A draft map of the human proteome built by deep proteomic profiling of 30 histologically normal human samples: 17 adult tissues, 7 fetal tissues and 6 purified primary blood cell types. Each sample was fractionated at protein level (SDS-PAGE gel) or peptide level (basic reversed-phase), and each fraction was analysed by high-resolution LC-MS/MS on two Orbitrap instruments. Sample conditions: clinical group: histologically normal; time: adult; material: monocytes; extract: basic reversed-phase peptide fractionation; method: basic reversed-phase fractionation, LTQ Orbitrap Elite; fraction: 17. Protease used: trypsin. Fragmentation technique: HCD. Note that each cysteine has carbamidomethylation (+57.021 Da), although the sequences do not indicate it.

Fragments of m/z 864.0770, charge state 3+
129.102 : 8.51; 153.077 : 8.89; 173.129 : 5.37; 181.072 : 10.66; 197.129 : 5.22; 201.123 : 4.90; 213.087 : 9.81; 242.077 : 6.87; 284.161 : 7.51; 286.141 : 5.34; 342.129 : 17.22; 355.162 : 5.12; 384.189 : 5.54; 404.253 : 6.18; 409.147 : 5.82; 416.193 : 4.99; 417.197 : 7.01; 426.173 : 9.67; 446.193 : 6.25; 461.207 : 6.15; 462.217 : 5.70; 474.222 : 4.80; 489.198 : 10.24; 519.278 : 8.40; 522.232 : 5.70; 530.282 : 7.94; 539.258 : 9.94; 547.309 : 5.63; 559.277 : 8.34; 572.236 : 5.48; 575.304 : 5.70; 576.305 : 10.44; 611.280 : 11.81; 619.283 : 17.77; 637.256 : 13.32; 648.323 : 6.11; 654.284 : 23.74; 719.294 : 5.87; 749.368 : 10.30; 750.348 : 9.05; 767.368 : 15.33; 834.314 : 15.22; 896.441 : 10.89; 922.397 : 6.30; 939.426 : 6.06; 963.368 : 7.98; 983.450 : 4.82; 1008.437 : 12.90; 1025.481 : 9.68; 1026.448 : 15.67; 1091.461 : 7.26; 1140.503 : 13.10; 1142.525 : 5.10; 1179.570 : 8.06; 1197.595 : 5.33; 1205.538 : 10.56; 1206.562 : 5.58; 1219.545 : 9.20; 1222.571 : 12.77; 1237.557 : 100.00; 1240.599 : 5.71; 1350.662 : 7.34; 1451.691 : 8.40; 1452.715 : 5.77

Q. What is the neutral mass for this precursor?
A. Take the m/z, subtract 1.00728, multiply what remains by 3, and you get 2589.209 Da.

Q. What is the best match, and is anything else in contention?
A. (carb)-HSTGIDIGDSLTIPDEFTEDEKK - 99%

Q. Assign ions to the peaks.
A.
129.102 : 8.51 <y1-H2O>; 153.077 : 8.89 <a1>; 173.129 : 5.37 <int. SL-CO>; 181.072 : 10.66 <b1>; 197.129 : 5.22 <?>; 201.123 : 4.90 <int. SL>; 213.087 : 9.81 <int. PD>; 242.077 : 6.87 <?>; 284.161 : 7.51 <?>; 286.141 : 5.34 <int. GID>; 342.129 : 17.22 <int. PDE>; 355.162 : 5.12 <?>; 384.189 : 5.54 <b7 2+>; 404.253 : 6.18 <y3>; 409.147 : 5.82 <?>; 416.193 : 4.99 <?>; 417.197 : 7.01 <int. DSLT>; 426.173 : 9.67 <b4>; 446.193 : 6.25 <?>; 461.207 : 6.15 <b9-H2O 2+>; 462.217 : 5.70 <?>; 474.222 : 4.80 <?>; 489.198 : 10.24 <int. PDEF>; 519.278 : 8.40 <y4>; 522.232 : 5.70 <?>; 530.282 : 7.94 <?>; 539.258 : 9.94 <b5>; 547.309 : 5.63 <?>; 559.277 : 8.34 <?>; 572.236 : 5.48 <?>; 575.304 : 5.70 <?>; 576.305 : 10.44 <?>; 611.280 : 11.81 <?>; 619.283 : 17.77 <y10 2+>; 637.256 : 13.32 <?>; 648.323 : 6.11 <y5>; 654.284 : 23.74 <b6>; 719.294 : 5.87 <int. PDEFTE>; 749.368 : 10.30 <y6>; 750.348 : 9.05 <?>; 767.368 : 15.33 <b7>; 834.314 : 15.22 <?>; 896.441 : 10.89 <y7>; 922.397 : 6.30 <?>; 939.426 : 6.06 <b9>; 963.368 : 7.98 <?>; 983.450 : 4.82 <?>; 1008.437 : 12.90 <b10-H2O>; 1025.481 : 9.68 <y8>; 1026.448 : 15.67 <b10>; 1091.461 : 7.26 <?>; 1140.503 : 13.10 <y9>; 1142.525 : 5.10 <?>; 1179.570 : 8.06 <?>; 1197.595 : 5.33 <?>; 1205.538 : 10.56 <?>; 1206.562 : 5.58 <?>; 1219.545 : 9.20 <y10-H2O>; 1222.571 : 12.77 <b22 2+>; 1237.557 : 100.00 <y10>; 1240.599 : 5.71 <b12>; 1350.662 : 7.34 <y11>; 1451.691 : 8.40 <y12>; 1452.715 : 5.77 <?>